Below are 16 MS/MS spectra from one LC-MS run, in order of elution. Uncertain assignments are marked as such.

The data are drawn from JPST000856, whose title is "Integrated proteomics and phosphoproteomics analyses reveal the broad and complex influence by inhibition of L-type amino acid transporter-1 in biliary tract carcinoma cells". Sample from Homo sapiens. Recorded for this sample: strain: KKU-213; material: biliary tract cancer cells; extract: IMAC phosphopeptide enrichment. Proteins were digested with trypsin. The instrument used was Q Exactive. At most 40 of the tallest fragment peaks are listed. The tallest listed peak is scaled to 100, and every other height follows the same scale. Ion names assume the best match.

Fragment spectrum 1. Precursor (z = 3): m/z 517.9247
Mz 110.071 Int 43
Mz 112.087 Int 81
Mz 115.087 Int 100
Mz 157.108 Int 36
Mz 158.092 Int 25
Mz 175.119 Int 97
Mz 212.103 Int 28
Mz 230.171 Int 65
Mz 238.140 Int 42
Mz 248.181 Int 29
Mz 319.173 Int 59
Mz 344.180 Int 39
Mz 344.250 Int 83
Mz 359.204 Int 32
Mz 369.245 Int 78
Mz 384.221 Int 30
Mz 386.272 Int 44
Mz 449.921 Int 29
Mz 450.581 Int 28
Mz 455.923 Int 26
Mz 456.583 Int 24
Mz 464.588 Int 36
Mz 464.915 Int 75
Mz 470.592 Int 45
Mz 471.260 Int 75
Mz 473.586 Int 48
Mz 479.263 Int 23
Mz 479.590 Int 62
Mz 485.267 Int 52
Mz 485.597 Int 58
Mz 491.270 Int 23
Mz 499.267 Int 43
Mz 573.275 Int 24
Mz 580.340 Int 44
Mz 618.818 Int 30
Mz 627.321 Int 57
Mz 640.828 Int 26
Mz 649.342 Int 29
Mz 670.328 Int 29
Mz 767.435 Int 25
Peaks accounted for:
175.119,y1 +R
319.173,y3 +GS
238.140,y4++ +R
344.180,y6++ +PD
386.272,b1 +[TMT6plex]-R
157.108,y1-H2O
158.092,y1-NH3
573.275,y5-NH3
670.328,y6-NH3
580.340,b3-NH3
767.435,b5-H3PO4
384.221,b5-H3PO4++
485.267,precursor-H3PO4+++
112.087,Imm-R-NH3
230.171,whole tag
485.597,precursor-H3PO4+++ isotope
Possible identities:
- [TMT6plex]-RPNTS[Phospho]PDRGSR | 98%
Calculated monoisotopic mass: 1550.7518 Da
Bond coverage: 5 of 10
Protein match: Zinc finger CCCH domain-containing protein 18 (ZC3H18, Q86VM9)

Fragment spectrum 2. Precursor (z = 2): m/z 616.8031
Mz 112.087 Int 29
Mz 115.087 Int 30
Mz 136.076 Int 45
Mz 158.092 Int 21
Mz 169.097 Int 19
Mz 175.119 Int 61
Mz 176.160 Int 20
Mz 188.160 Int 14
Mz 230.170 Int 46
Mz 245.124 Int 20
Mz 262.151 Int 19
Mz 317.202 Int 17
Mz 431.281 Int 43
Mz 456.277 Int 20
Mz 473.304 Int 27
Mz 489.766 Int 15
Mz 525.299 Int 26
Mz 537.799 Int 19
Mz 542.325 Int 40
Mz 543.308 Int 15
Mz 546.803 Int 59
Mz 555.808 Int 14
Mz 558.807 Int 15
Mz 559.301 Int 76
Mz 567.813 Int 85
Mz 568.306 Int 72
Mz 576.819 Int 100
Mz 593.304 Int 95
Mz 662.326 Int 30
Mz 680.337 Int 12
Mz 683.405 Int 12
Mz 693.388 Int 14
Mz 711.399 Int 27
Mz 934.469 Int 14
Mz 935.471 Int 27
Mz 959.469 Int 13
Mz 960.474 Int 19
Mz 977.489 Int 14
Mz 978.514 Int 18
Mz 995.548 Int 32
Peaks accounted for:
175.119,y1 +R
262.151,y2 +S
593.304,y5 +PAY
317.202,b1 +[TMT6plex]-S
473.304,b2 +R
158.092,y1-NH3
245.124,y2-NH3
662.326,y6-H3PO4
456.277,b2-NH3
542.325,b3-H3PO4
567.813,precursor-H3PO4++
112.087,Imm-R-NH3
136.076,Imm-Y
230.170,whole tag
Possible identities:
- [TMT6plex]-SRS[Phospho]PAYSR | 99%
Calculated monoisotopic mass: 1231.5913 Da
Bond coverage: 5 of 7
Protein match: Cyclin-dependent kinase 12 (CDK12, Q9NYV4)

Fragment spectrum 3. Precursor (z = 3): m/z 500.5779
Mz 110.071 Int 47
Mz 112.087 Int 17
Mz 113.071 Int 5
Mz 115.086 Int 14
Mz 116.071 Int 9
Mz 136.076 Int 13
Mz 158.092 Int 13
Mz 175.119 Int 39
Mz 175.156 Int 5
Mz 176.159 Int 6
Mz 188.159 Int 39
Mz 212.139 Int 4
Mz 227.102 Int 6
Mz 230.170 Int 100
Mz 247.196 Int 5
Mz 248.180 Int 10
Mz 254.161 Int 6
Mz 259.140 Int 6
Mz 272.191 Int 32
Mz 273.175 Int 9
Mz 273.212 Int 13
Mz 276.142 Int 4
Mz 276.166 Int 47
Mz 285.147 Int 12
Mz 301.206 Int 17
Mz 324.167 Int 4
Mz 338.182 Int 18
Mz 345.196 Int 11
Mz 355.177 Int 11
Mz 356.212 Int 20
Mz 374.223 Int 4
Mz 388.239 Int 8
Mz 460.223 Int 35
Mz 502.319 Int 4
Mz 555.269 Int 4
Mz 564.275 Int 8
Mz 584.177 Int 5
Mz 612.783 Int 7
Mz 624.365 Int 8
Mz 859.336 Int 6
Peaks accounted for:
175.119,y1 +R
276.166,y2 +T
859.336,y6
301.206,b1 +[TMT6plex]-A
555.269,b7++
612.783,b8++ +D
158.092,y1-NH3
259.140,y2-NH3
624.365,b4-NH3
273.212,a1
584.177,PY[Phospho]QD internal
112.087,Imm-R-NH3
136.076,Imm-Y
230.170,whole tag
Possible identities:
- [TMT6plex]-APSRPY[Phospho]QDTR | 98%
Calculated monoisotopic mass: 1498.7132 Da
Bond coverage: 5 of 9
Protein match: Tight junction protein 2 (TJP2, Q9UDY2)

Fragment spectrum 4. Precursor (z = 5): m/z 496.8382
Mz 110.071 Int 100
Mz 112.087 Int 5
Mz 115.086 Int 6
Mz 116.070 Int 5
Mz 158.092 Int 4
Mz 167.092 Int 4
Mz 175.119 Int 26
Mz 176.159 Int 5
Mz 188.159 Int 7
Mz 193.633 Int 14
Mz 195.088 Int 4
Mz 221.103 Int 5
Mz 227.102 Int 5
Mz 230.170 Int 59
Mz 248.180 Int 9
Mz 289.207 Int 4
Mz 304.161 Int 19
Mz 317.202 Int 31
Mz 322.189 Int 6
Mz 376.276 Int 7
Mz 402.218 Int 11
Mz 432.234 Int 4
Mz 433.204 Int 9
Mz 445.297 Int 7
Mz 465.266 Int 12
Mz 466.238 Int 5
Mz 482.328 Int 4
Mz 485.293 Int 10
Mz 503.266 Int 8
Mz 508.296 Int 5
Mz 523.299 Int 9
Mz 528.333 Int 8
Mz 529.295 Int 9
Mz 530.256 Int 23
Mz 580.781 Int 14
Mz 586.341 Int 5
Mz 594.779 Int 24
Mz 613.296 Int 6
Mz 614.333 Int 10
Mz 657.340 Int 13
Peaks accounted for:
175.119,y1 +R
304.161,y2 +E
433.204,y3 +E
530.256,y4 +P
317.202,b1 +[TMT6plex]-S
485.293,b3 +PA
614.333,b4 +E
594.779,b8++
158.092,y1-NH3
613.296,y5-H3PO4
529.295,y7-H3PO4++
289.207,a1
586.341,a4
227.102,PE internal
445.297,SK[TMT6plex] internal
110.071,Imm-H
112.087,Imm-R-NH3
230.170,whole tag
Possible identities:
- [TMT6plex]-SPAEC[Carbamidomethyl]REEHSK[TMT6plex]T[Phospho]PEER | 95%
- [TMT6plex]-SPAEC[Carbamidomethyl]REEHS[Phospho]K[TMT6plex]TPEER | 5%
Calculated monoisotopic mass: 2479.1568 Da
Bond coverage: 8 of 15
Protein match: 182 kDa tankyrase-1-binding protein (TNKS1BP1, Q9C0C2)

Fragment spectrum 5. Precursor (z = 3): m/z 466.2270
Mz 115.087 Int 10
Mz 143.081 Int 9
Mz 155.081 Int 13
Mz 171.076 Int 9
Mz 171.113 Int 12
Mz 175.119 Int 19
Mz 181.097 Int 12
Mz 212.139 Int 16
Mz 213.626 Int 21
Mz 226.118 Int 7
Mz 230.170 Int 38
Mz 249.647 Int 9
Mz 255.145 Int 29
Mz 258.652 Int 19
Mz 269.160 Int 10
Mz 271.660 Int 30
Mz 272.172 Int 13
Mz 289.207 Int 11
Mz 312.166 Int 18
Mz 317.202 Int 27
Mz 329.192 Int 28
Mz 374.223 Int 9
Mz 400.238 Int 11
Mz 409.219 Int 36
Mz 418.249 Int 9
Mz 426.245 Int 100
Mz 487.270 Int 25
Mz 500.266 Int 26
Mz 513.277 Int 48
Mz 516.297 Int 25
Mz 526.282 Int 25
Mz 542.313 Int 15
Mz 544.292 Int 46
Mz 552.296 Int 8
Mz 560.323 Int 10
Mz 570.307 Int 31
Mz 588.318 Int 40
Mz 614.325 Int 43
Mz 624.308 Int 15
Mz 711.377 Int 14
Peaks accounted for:
175.119,y1 +R
272.172,y2 +P
329.192,y3 +G
426.245,y4 +P
213.626,y4++
513.277,y5 +S
614.325,y6 +T
711.377,y7 +P
317.202,b1 +[TMT6plex]-S
418.249,b2 +T
255.145,y2-NH3
312.166,y3-NH3
409.219,y4-NH3
400.238,b2-H2O
487.270,b3-H2O
588.318,b4-H3PO4
289.207,a1
155.081,PG internal
230.170,whole tag
Possible identities:
- [TMT6plex]-STST[Phospho]PTSPGPR | 50%
- [TMT6plex]-STS[Phospho]TPTSPGPR | 45%
Protein match: Ataxin-2-like protein (ATXN2L, Q8WWM7)

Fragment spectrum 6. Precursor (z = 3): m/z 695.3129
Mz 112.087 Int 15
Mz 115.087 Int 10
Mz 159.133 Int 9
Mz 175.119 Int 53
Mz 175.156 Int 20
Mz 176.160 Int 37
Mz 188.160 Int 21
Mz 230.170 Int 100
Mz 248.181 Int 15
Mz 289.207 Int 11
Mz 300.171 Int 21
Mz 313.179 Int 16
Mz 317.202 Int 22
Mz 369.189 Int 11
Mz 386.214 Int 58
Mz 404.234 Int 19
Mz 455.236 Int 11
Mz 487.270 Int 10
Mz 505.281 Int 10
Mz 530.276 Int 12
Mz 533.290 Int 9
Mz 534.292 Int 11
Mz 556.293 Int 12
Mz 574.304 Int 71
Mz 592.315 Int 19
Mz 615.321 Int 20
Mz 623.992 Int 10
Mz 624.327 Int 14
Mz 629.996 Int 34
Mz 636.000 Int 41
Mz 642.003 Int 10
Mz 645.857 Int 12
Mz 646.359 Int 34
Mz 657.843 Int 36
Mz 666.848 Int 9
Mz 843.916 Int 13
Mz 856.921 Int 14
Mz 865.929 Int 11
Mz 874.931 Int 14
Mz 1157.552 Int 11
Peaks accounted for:
175.119,y1 +R
386.214,y3 +PN
317.202,b1 +[TMT6plex]-S
404.234,b2 +S
505.281,b3 +T
369.189,y3-NH3
455.236,y4-H3PO4
657.843,y10-H3PO4++
487.270,b3-H2O
574.304,b4-H3PO4
289.207,a1
112.087,Imm-R-NH3
230.170,whole tag
Possible identities:
- [TMT6plex]-SSTS[Phospho]PC[Carbamidomethyl]GTSK[TMT6plex]S[Phospho]PNR | 80%
- [TMT6plex]-SSTSPC[Carbamidomethyl]GTS[Phospho]K[TMT6plex]S[Phospho]PNR | 10%
- [TMT6plex]-SSTSPC[Carbamidomethyl]GT[Phospho]SK[TMT6plex]S[Phospho]PNR | 5%
Protein match: Nuclear receptor corepressor 1 (NCOR1, O75376)

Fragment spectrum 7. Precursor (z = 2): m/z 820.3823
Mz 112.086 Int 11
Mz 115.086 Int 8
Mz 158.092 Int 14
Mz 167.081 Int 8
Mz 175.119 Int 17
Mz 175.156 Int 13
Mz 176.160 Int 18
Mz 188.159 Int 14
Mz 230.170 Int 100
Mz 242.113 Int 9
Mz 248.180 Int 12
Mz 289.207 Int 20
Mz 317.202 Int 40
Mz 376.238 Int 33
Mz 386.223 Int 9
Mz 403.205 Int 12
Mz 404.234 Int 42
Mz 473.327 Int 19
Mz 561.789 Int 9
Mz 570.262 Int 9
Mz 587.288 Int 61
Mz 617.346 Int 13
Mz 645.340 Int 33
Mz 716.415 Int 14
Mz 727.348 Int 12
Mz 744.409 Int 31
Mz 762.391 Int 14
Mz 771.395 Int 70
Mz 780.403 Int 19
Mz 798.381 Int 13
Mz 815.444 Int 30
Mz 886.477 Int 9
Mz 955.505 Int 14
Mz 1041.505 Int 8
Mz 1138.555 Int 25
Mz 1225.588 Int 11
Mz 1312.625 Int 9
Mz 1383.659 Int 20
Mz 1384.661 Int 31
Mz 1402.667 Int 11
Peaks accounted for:
175.119,y1 +R
403.205,y5
587.288,y7 +PS
317.202,b1 +[TMT6plex]-S
404.234,b2 +S
645.340,b5 +PGS
744.409,b6 +V
815.444,b7 +A
886.477,b8 +A
158.092,y1-NH3
570.262,y7-NH3
727.348,y9-H3PO4
798.381,y10-H3PO4
1041.505,y13-H3PO4
1138.555,y14-H3PO4
1225.588,y15-H3PO4
386.223,b2-H2O
955.505,b9-H3PO4
289.207,a1
376.238,a2
617.346,a5
716.415,a6
771.395,precursor-H3PO4++
242.113,SPG internal
112.086,Imm-R-NH3
230.170,whole tag
Possible identities:
- [TMT6plex]-SSPGSVAAS[Phospho]PSGGGGR | 99%
Calculated monoisotopic mass: 1638.7566 Da
Bond coverage: 9 of 15
Protein match: Oxysterol-binding protein-related protein 10 (OSBPL10, Q9BXB5)

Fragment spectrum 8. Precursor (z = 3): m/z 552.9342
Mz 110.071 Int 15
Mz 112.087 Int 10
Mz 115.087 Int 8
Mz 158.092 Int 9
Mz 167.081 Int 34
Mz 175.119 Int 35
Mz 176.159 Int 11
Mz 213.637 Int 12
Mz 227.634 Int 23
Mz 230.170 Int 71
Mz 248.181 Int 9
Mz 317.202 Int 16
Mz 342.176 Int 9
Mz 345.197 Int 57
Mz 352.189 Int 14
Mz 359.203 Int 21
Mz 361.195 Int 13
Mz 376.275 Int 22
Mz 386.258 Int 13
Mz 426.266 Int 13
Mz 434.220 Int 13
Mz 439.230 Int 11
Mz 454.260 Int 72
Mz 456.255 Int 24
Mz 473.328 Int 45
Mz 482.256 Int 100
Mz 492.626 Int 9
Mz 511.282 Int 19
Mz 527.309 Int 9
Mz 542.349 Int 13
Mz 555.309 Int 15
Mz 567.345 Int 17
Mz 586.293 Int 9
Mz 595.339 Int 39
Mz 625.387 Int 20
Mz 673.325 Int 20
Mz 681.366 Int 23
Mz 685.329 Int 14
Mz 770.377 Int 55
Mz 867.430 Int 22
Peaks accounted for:
175.119,y1 +R
359.203,y3 +PS
345.197,b1 +[TMT6plex]-D
482.256,b2 +H
595.339,b3 +L
158.092,y1-NH3
342.176,y3-NH3
586.293,y6-H2O
673.325,y7-H3PO4
770.377,y8-H3PO4
867.430,y9-H3PO4
434.220,y9-H3PO4++
317.202,a1
454.260,a2
567.345,a3
110.071,Imm-H
112.087,Imm-R-NH3
230.170,whole tag
Possible identities:
- [TMT6plex]-DHLPPPS[Phospho]SASPSR | 85%
Calculated monoisotopic mass: 1655.7871 Da
Bond coverage: 5 of 12

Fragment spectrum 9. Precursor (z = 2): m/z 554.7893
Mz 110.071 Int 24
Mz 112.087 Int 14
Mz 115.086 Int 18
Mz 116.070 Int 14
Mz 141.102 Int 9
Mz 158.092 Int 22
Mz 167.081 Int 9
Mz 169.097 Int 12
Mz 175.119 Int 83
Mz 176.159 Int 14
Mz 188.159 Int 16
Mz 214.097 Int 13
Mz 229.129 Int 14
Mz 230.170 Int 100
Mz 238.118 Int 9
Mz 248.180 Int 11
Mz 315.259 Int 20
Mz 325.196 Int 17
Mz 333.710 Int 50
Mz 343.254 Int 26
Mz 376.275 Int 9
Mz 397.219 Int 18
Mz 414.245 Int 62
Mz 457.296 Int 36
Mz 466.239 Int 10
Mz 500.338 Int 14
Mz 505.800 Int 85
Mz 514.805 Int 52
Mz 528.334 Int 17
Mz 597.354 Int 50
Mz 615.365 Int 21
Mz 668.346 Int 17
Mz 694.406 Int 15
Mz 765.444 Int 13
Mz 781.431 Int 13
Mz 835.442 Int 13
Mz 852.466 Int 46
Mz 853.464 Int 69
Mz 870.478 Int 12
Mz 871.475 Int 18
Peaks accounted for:
175.119,y1 +R
414.245,y4 +PAA
343.254,b1 +[TMT6plex]-L
457.296,b2 +N
528.334,b3 +A
158.092,y1-NH3
229.129,y2-NH3
397.219,y4-NH3
668.346,y7-H3PO4
597.354,b4-H3PO4
694.406,b5-H3PO4
765.444,b6-H3PO4
315.259,a1
500.338,a3
505.800,precursor-H3PO4++
141.102,PA-CO internal
169.097,PA internal
112.087,Imm-R-NH3
230.170,whole tag
Possible identities:
- [TMT6plex]-LNAS[Phospho]PAAR | 99%
Calculated monoisotopic mass: 1107.5641 Da
Bond coverage: 5 of 7
Protein match: Transcription factor 20 (TCF20, Q9UGU0)

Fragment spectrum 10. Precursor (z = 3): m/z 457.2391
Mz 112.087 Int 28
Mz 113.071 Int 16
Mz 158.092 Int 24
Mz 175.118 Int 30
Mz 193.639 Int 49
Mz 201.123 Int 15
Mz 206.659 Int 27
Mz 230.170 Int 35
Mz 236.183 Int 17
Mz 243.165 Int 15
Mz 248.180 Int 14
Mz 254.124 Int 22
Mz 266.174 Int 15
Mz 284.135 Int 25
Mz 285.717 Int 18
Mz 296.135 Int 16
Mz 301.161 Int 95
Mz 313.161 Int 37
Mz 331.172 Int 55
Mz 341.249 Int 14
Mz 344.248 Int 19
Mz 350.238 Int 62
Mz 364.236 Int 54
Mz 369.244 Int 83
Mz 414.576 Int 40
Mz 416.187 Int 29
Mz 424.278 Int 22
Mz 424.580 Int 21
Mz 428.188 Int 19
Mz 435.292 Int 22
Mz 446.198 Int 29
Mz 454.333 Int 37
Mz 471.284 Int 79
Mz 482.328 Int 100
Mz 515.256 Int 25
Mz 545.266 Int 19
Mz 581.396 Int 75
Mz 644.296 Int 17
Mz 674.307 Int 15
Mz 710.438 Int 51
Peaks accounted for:
175.118,y1 +R
193.639,b1++ +[TMT6plex]-R
364.236,b4++ +LVE
471.284,b6++ +VD
158.092,y1-NH3
331.172,y3-H3PO4
446.198,y4-H3PO4
545.266,y5-H3PO4
674.307,y6-H3PO4
482.328,b2-NH3
581.396,b3-NH3
710.438,b4-NH3
424.580,precursor-H3PO4+++
112.087,Imm-R-NH3
230.170,whole tag
Possible identities:
- [TMT6plex]-RLVEVDSS[Phospho]R | 70%
- [TMT6plex]-RLVEVDS[Phospho]SR | 25%
Protein match: Lamin-B2 (LMNB2, Q03252)

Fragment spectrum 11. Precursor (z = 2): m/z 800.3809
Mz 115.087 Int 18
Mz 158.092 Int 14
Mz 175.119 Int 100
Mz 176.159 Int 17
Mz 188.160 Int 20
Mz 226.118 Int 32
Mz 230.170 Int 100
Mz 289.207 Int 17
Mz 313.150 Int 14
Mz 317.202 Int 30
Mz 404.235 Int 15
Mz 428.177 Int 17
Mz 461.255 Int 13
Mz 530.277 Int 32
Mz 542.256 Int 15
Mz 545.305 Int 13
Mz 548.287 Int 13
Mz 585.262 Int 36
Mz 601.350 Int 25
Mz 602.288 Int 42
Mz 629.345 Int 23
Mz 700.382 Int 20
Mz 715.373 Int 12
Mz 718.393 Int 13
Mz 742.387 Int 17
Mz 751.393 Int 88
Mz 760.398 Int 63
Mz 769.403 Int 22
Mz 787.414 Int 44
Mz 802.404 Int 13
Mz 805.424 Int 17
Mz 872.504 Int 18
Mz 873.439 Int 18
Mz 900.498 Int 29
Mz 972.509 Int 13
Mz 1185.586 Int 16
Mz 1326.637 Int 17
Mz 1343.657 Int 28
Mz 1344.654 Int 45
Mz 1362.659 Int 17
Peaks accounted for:
175.119,y1 +R
602.288,y5
715.373,y6 +L
802.404,y7 +S
873.439,y8 +A
972.509,y9 +V
317.202,b1 +[TMT6plex]-S
404.235,b2 +S
461.255,b3 +G
158.092,y1-NH3
585.262,y5-NH3
1185.586,y12-H3PO4
530.277,b4-H3PO4
629.345,b5-H3PO4
700.382,b6-H3PO4
787.414,b7-H3PO4
900.498,b8-H3PO4
289.207,a1
751.393,precursor-H3PO4++
226.118,PQ internal
313.150,PQS internal
428.177,PQSD internal
230.170,whole tag
Possible identities:
- [TMT6plex]-SSGS[Phospho]VASLPQSDR | 99%
Calculated monoisotopic mass: 1598.7504 Da
Bond coverage: 9 of 12
Protein match: CLIP-associating protein 2 (CLASP2, O75122)

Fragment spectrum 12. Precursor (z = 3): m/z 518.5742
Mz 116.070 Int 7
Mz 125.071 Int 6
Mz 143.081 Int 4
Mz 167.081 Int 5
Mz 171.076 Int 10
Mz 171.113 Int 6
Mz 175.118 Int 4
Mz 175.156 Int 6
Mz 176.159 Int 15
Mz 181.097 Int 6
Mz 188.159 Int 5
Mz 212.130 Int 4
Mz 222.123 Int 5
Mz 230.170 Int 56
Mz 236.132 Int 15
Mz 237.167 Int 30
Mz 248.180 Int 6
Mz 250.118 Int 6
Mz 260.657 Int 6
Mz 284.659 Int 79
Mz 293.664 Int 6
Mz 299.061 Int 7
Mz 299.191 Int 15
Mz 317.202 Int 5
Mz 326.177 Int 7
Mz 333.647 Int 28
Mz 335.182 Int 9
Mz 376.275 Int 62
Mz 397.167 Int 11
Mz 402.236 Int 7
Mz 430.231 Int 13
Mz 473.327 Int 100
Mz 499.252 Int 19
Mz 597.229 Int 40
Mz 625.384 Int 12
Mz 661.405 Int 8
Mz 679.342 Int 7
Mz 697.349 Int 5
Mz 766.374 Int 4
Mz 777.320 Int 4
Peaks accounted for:
376.275,y1 +K[TMT6plex]
473.327,y2 +P
237.167,y2++
661.405,y4 +ST
397.167,b1 +[TMT6plex]-S[Phospho]
430.231,b2-H3PO4
597.229,b3-H3PO4
230.170,whole tag
Possible identities:
- [TMT6plex]-S[Phospho]MS[Phospho]PTSTPK[TMT6plex] | 98%
Calculated monoisotopic mass: 1552.7015 Da
Bond coverage: 4 of 8
Protein match: Pre-mRNA cleavage complex 2 protein Pcf11 (PCF11, O94913)

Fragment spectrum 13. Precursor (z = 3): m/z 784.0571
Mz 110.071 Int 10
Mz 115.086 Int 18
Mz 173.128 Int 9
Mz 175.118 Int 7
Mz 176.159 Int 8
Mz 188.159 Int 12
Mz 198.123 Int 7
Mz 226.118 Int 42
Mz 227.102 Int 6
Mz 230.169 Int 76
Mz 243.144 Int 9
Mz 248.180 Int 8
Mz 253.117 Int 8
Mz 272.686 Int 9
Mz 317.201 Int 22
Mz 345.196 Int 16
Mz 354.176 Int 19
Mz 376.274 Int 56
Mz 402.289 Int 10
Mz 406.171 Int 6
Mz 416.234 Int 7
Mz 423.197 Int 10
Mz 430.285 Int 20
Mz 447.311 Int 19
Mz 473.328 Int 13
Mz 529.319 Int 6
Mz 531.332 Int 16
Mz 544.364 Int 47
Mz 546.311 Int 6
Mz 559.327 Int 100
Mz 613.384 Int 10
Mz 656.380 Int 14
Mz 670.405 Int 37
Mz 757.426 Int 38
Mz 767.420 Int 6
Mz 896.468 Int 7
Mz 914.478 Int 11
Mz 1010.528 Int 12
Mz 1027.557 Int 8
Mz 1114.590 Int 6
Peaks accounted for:
376.274,y1 +K[TMT6plex]
447.311,y2 +A
544.364,y3 +P
272.686,y3++
317.201,b1 +[TMT6plex]-S
430.285,b2 +L
559.327,b3 +E
656.380,b4 +P
1010.528,b7 +EPQ
613.384,y4-H3PO4
670.405,y5-H3PO4
914.478,y7-H3PO4
1027.557,y8-H3PO4
1114.590,y9-H3PO4
402.289,a2
531.332,a3
198.123,PQ-CO internal
226.118,PQ internal
227.102,EP internal
354.176,PQQ internal
230.169,whole tag
Possible identities:
- [TMT6plex]-SLEPEPQQSLEDGS[Phospho]PAK[TMT6plex] | 99%
Calculated monoisotopic mass: 2349.1507 Da
Bond coverage: 8 of 16
Protein match: Protein HID1 (HID1, Q8IV36)

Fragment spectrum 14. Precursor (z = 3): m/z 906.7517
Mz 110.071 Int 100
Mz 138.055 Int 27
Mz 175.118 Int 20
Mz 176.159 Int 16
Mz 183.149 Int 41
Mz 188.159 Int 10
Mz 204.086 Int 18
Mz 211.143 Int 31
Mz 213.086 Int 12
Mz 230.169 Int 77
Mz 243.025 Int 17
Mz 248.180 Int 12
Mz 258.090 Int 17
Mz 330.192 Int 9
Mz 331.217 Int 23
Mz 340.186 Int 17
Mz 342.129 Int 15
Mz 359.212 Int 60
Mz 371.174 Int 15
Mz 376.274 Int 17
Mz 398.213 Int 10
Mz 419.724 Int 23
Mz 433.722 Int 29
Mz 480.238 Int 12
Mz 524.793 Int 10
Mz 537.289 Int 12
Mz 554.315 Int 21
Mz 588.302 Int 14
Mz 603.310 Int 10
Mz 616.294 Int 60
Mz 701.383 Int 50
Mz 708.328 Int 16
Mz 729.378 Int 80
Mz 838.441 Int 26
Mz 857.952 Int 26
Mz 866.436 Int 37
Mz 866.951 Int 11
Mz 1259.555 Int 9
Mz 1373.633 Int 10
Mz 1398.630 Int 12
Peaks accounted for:
175.118,y1 +R
359.212,b1 +[TMT6plex]-E
616.294,b3 +PC[Carbamidomethyl]
729.378,b4 +L
866.436,b5 +H
433.722,b5++
603.310,b8++ +PLE
554.315,y5-H3PO4
708.328,y12-H3PO4++
331.217,a1
588.302,a3
701.383,a4
838.441,a5
183.149,PL-CO internal
211.143,PL internal
213.086,PD internal
258.090,PC[Carbamidomethyl] internal
340.186,PLE internal
342.129,EPD internal
371.174,PC[Carbamidomethyl]L internal
110.071,Imm-H
230.169,whole tag
Possible identities:
- [TMT6plex]-EPC[Carbamidomethyl]LHPLEPDEVEYEPRGS[Phospho]R | 90%
Calculated monoisotopic mass: 2717.2359 Da
Bond coverage: 6 of 19
Protein match: Leucyl-cystinyl aminopeptidase (LNPEP, Q9UIQ6)

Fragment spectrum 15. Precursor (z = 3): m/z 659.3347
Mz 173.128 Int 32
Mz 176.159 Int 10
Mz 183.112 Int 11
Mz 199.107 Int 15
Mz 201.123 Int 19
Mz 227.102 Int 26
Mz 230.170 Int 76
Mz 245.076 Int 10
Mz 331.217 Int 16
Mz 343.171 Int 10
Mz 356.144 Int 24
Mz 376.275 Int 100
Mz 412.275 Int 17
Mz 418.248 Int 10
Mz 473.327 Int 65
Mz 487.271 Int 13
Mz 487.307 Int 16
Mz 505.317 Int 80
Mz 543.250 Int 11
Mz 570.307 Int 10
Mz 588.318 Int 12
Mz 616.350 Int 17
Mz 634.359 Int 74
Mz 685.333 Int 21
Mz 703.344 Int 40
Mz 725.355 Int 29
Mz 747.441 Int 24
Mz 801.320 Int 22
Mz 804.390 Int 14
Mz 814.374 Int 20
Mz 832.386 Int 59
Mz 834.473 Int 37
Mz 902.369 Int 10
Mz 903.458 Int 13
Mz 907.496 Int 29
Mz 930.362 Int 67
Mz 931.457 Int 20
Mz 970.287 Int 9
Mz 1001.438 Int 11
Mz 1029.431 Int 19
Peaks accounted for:
376.275,y1 +K[TMT6plex]
505.317,y2 +E
634.359,y3 +E
747.441,y4 +L
834.473,y5 +S
331.217,b1 +[TMT6plex]-T
418.248,b2 +S
801.320,b5 +S[Phospho]TD
930.362,b6 +E
1029.431,b7 +V
487.307,y2-H2O
616.350,y3-H2O
487.271,b3-H3PO4
588.318,b4-H3PO4
703.344,b5-H3PO4
832.386,b6-H3PO4
931.457,b7-H3PO4
902.369,a6
1001.438,a7
173.128,LS-CO internal
183.112,LS-H2O internal
201.123,LS internal
245.076,DE internal
230.170,whole tag
Possible identities:
- [TMT6plex]-TSS[Phospho]TDEVLSLEEK[TMT6plex] | 80%
- [TMT6plex]-TSST[Phospho]DEVLSLEEK[TMT6plex] | 15%
Protein match: Isoform E47 of Transcription factor E2-alpha (TCF3, P15923-2)

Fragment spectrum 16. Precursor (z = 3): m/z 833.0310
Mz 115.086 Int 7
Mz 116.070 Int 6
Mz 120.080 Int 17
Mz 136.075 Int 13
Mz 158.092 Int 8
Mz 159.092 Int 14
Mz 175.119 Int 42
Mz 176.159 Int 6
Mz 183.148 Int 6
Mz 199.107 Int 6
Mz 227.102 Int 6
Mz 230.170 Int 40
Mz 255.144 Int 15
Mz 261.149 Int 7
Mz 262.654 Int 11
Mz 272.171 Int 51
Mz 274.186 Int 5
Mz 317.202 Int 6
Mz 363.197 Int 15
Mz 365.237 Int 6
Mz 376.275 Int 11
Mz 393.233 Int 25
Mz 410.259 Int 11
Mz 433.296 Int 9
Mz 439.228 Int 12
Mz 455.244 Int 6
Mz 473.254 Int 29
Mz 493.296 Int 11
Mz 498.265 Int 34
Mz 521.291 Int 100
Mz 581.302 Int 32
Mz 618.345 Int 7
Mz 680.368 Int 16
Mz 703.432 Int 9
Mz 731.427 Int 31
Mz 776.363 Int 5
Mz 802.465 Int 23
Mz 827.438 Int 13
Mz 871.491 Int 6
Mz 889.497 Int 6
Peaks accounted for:
175.119,y1 +R
272.171,y2 +P
498.265,y4 +PE
393.233,b1 +[TMT6plex]-Y
521.291,b2 +Q
618.345,b3 +P
731.427,b4 +L
802.465,b5 +A
889.497,b6 +S
158.092,y1-NH3
255.144,y2-NH3
581.302,y5-H3PO4
680.368,y6-H3PO4
827.438,y7-H3PO4
871.491,b6-H2O
365.237,a1
493.296,a2
703.432,a4
199.107,PE-CO internal
227.102,PE internal
120.080,Imm-F
136.075,Imm-Y
230.170,whole tag
Possible identities:
- [TMT6plex]-YQPLASTAS[Phospho]DNDFVT[Phospho]PEPR | 55%
- [TMT6plex]-YQPLAST[Phospho]ASDNDFVT[Phospho]PEPR | 40%
Protein match: Condensin complex subunit 1 (NCAPD2, Q15021)